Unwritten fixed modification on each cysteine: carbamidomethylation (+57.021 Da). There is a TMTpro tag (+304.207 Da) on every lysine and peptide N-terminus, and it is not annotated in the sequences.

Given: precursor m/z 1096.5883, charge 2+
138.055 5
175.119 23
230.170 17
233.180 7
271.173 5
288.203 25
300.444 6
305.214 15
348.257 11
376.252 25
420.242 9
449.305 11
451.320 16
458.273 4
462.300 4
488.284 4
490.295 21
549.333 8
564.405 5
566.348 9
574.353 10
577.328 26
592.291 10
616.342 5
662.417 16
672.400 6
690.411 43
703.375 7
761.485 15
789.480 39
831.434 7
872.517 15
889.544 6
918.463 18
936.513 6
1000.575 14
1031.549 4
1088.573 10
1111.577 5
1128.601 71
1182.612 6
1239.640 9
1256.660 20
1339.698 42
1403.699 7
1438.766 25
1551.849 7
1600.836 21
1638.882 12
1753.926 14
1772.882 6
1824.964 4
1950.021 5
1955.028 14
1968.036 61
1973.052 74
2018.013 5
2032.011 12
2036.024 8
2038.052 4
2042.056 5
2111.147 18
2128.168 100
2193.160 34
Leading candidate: ANSLVM[+15.9949]QPISQSQAEIR
Estimated confidence: confident
Monoisotopic mass: 2191.1592 Da
Precursor error: +1.3 ppm
Matched intensity: 52%
Bond coverage: 15 of 16
Observed mass: 2191.162 Da
Residues whose order the peaks leave open: A14-E15
Identified fragments:
- y1, 175.119
- y2-NH3, 271.173
- y2, 288.203
- intact tag, 305.214
- a1, 348.257
- b1, 376.252
- a2, 462.300
- y4, 488.284
- b2, 490.295
- a3, 549.333
- b3, 577.328
- y5, 616.342
- a4, 662.417
- b4-H2O, 672.400
- b4, 690.411
- y6, 703.375
- a5, 761.485
- b5, 789.480
- y7, 831.434
- b6-CH4SO, 872.517
- y8, 918.463
- b6, 936.513
- b7-CH4SO, 1000.575
- y9, 1031.549
- y10-NH3, 1111.577
- y10, 1128.601
- y11-NH3, 1239.640
- y11, 1256.660
- y12-CH4SO, 1339.698
- y12, 1403.699
- y13-CH4SO, 1438.766
- y14-CH4SO, 1551.849
- y15-CH4SO, 1638.882

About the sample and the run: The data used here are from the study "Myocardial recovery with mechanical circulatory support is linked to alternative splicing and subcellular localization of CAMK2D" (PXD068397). The biological source of the sample is Homo sapiens. Proteins were digested with trypsin. Data were collected on Q Exactive HF-X. Fragments with a clear isotope pattern were recalculated as singly charged ions.